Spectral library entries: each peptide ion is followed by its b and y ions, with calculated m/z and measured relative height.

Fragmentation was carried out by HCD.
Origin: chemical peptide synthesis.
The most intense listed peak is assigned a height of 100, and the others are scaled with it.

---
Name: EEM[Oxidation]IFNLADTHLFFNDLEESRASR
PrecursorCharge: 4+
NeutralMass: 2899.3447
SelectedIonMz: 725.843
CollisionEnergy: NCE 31
mz: [175.119, 259.092, 406.128, 474.249, 574.285, 588.784, 607.967, 646.310, 662.318, 669.989, 705.364, 707.684, 735.852, 745.698, 789.369, 792.394, 794.721, 832.415, 860.924, 911.448, 947.490, 968.961, 1004.480, 1061.022, 1062.517, 1118.043]
intensity: [49, 15, 24, 44, 24, 12, 22, 23, 27, 33, 31, 38, 87, 64, 31, 86, 100, 16, 48, 56, 16, 37, 72, 11, 18, 17]
annotation: ["y1", "b2", "b3", "y8 2+", "y14 3+", "y10 2+", "y15 3+", "y16 3+", "y11 2+", "y17 3+", "y6", "y18 3+", "y12 2+", "y19 3+", "b13 2+", "y13 2+", "y20 3+", "y21 3+", "y14 2+", "y15 2+", "y8", "y16 2+", "y17 2+", "y18 2+", "y9", "y19 2+"]

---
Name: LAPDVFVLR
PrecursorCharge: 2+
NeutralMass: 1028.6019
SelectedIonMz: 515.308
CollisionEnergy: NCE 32
mz: [175.119, 185.128, 288.203, 387.271, 423.248, 458.766, 534.340, 633.408, 748.435, 845.488, 916.525]
intensity: [10, 14, 5, 10, 100, 2, 32, 40, 44, 47, 3]
annotation: ["y1", "b2", "y2", "y3", "y7 2+", "y8 2+", "y4", "y5", "y6", "y7", "y8"]

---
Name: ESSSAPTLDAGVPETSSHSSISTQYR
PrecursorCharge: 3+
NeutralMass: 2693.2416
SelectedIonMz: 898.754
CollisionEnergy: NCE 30
mz: [175.119, 217.082, 304.114, 338.182, 462.183, 466.241, 567.289, 583.283, 677.323, 767.405, 790.371, 839.905, 854.437, 868.416, 903.935, 941.469, 961.448, 1017.990, 1068.514, 1078.528, 1117.040, 1152.559, 1165.560, 1252.592, 1353.639, 1579.735]
intensity: [3, 5, 2, 2, 6, 2, 3, 2, 7, 5, 100, 6, 9, 18, 23, 17, 18, 12, 7, 12, 46, 3, 6, 8, 7, 60]
annotation: ["y1", "b2", "b3", "y2", "b5", "y3", "y4", "y10 2+", "y12 2+", "y6", "y14 2+", "y15 2+", "y7", "y16 2+", "y17 2+", "y8", "y18 2+", "y19 2+", "y20 2+", "y9", "y21 2+", "y22 2+", "y10", "y11", "y12", "y14"]

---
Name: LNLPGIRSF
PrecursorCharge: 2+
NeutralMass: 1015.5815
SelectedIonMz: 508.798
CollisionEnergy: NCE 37
mz: [166.086, 228.134, 253.118, 338.692, 341.218, 409.219, 522.303, 579.325, 676.378, 789.462, 903.505]
intensity: [5, 64, 1, 16, 3, 3, 2, 20, 100, 13, 7]
annotation: ["y1", "b2", "y2", "y6 2+", "b3", "y3", "y4", "y5", "y6", "y7", "y8"]

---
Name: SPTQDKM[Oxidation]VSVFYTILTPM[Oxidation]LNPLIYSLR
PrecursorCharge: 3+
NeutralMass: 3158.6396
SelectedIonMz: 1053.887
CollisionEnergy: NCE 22
mz: [175.119, 288.203, 375.235, 538.298, 618.800, 666.871, 700.332, 717.395, 750.856, 773.937, 807.398, 861.519, 863.940, 903.424, 914.464, 975.562, 1036.508, 1089.525, 1332.734, 1433.782, 1546.866, 1827.920]
intensity: [3, 3, 9, 18, 4, 52, 9, 22, 23, 7, 20, 13, 23, 5, 38, 14, 9, 5, 100, 31, 12, 7]
annotation: ["y1", "y2", "y3", "y4", "b11 2+", "y11 2+", "b12 2+", "y12 2+", "b13 2+", "y13 2+", "b14 2+", "y7", "b15 2+", "b8", "b16 2+", "y8", "b18 2+", "b10", "y11", "y12", "y13", "b16"]

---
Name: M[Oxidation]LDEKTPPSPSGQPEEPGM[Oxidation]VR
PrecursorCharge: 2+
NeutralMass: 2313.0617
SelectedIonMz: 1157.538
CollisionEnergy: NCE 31
mz: [175.119, 261.127, 376.154, 505.196, 558.261, 575.297, 633.291, 704.340, 734.339, 790.872, 831.392, 841.396, 905.444, 930.435, 969.965, 1015.477, 1027.478, 1084.020, 1112.529, 1115.515, 1299.600, 1384.641, 1386.632, 1483.685, 1580.737, 1681.785, 1739.779]
intensity: [6, 17, 20, 28, 2, 33, 27, 10, 94, 92, 4, 3, 8, 26, 26, 5, 6, 3, 5, 4, 22, 5, 6, 13, 100, 15, 6]
annotation: ["y1", "b2", "b3", "b4", "y10 2+", "y5", "b5", "y6", "b6", "y15 2+", "b7", "y16 2+", "y17 2+", "y8", "y18 2+", "b9", "y19 2+", "y20 2+", "b10", "y10", "y12", "b13", "y13", "y14", "y15", "y16", "b16"]

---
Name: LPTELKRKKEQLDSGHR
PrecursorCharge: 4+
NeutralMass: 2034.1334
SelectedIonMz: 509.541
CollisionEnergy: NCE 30
mz: [156.593, 175.119, 211.144, 228.619, 286.133, 312.178, 342.675, 369.199, 441.234, 451.273, 456.231, 471.225, 494.615, 527.310, 532.309, 535.273, 571.258, 575.324, 575.328, 599.320, 609.006, 621.015, 641.357, 676.406, 684.342, 741.418, 790.462, 797.960, 812.401, 862.482, 862.489, 913.006, 941.444]
intensity: [1, 4, 2, 1, 1, 1, 1, 1, 1, 2, 7, 1, 1, 1, 3, 1, 6, 4, 4, 1, 37, 1, 100, 3, 2, 2, 1, 2, 1, 3, 3, 2, 1]
annotation: ["y2 2+", "y1", "b2", "y4 2+", "y5 2+", "y2", "y6 2+", "y3", "b4", "b11 3+", "y4", "y8 2+", "y12 3+", "b13 3+", "y13 3+", "y9 2+", "y5", "y14 3+", "b15 3+", "y10 2+", "y15 3+", "b16 3+", "y16 3+", "b11 2+", "y6", "y12 2+", "b13 2+", "y13 2+", "y7", "y14 2+", "b15 2+", "y15 2+", "y8"]

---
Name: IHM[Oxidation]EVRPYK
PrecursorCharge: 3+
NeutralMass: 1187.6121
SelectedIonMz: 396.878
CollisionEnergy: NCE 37
mz: [147.113, 251.150, 310.176, 331.703, 396.224, 398.186, 407.229, 538.271, 563.330, 662.398, 791.441, 938.476]
intensity: [91, 100, 35, 48, 14, 7, 62, 10, 40, 92, 79, 12]
annotation: ["y1", "b2", "y2", "y5 2+", "y6 2+", "b3", "y3", "y8 2+", "y4", "y5", "y6", "y7"]

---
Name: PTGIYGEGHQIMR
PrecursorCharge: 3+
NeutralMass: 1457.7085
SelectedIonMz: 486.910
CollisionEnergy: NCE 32
mz: [175.119, 199.108, 256.129, 306.159, 342.684, 369.213, 371.195, 419.243, 464.227, 545.759, 547.302, 602.301, 630.811, 681.335, 684.361, 741.382, 870.425, 927.447, 1090.510]
intensity: [41, 29, 18, 17, 16, 6, 7, 25, 34, 100, 45, 6, 29, 32, 19, 50, 22, 75, 59]
annotation: ["y1", "b2", "b3", "y2", "y5 2+", "b4", "y6 2+", "y3", "y8 2+", "y9 2+", "y4", "y10 2+", "y11 2+", "y12 2+", "y5", "y6", "y7", "y8", "y9"]

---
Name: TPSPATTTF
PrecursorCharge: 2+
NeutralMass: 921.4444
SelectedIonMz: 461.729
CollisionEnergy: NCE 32
mz: [166.086, 199.108, 267.134, 286.140, 383.193, 454.230, 555.277, 656.325]
intensity: [100, 14, 23, 7, 3, 20, 7, 3]
annotation: ["y1", "b2", "y2", "b3", "b4", "b5", "b6", "b7"]

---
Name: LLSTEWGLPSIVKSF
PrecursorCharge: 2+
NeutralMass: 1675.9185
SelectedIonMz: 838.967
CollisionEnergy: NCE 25
mz: [166.086, 227.175, 253.118, 314.207, 381.213, 415.255, 480.282, 544.298, 593.366, 680.398, 682.366, 725.882, 730.377, 756.427, 777.451, 782.424, 787.398, 890.535, 900.483, 947.556, 997.535, 1084.567, 1133.635, 1197.651, 1262.678, 1296.720, 1363.726, 1424.815, 1450.758, 1563.842]
intensity: [2, 35, 10, 11, 51, 5, 25, 11, 5, 4, 3, 5, 10, 7, 100, 12, 15, 10, 25, 47, 2, 5, 50, 8, 29, 13, 12, 1, 33, 2]
annotation: ["y1", "b2", "y2", "b3", "y3", "b4", "y4", "b5", "y5", "y6", "y12 2+", "y13 2+", "b6", "b14 2+", "y7", "y14 2+", "b7", "y8", "b8", "y9", "b9", "b10", "y10", "b11", "y11", "b12", "y12", "b13", "y13", "y14"]

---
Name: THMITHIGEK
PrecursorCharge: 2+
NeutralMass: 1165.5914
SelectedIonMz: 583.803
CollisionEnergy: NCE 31
mz: [147.113, 239.114, 276.155, 333.177, 361.176, 370.154, 446.261, 483.238, 510.750, 533.279, 583.320, 684.367, 721.345, 797.452, 834.429, 891.451, 928.492, 1020.493]
intensity: [12, 100, 3, 17, 1, 35, 13, 16, 7, 37, 22, 19, 6, 39, 5, 1, 100, 2]
annotation: ["y1", "b2", "y2", "y3", "b6 2+", "b3", "y4", "b4", "b9 2+", "y9 2+", "y5", "y6", "b6", "y7", "b7", "b8", "y8", "b9"]